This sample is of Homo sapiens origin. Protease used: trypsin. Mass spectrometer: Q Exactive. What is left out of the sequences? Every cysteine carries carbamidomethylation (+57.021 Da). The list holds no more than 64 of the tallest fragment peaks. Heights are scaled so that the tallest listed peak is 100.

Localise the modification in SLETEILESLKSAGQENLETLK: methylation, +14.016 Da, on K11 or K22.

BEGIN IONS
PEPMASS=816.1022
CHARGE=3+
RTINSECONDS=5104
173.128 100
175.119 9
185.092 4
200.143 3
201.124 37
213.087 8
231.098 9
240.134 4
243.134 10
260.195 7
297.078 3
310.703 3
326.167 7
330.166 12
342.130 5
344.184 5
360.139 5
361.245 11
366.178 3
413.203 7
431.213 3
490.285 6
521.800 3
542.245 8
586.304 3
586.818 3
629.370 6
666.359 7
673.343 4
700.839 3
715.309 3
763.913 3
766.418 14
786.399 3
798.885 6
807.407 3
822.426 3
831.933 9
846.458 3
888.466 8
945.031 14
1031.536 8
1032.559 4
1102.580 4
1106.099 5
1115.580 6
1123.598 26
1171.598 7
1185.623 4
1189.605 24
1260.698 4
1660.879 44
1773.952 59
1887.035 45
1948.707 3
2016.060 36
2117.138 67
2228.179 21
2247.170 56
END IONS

The peptide is SLETEILESLK[Methyl]SAGQENLETLK, with the modification on K11. y3 at 361.245, y9 at 1031.536 and y11 at 1189.605 can be matched with the modification on K11, but not with it on K22.

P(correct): 90%
Fragment annotation:
173.128 → a2
201.124 → b2
213.087 → int(ET-18)
231.098 → int(ET)
243.134 → int(LE)
260.195 → y2
330.166 → b3
342.130 → int(ETE-18)
344.184 → int(LET)
360.139 → int(ETE)
361.245 → y3
413.203 → b4-18
431.213 → b4
490.285 → y4
542.245 → b5-18
586.304 → y11-18^2+
666.359 → y12^2+
673.343 → b6
766.418 → y14^2+
822.426 → y15-17^2+
846.458 → y7
1031.536 → y9
1102.580 → y10
1115.580 → b10
1123.598 → y20^2+
1171.598 → y11-18
1189.605 → y11
1660.879 → y15
1773.952 → y16
1887.035 → y17
2016.060 → y18
2117.138 → y19
2228.179 → y20-18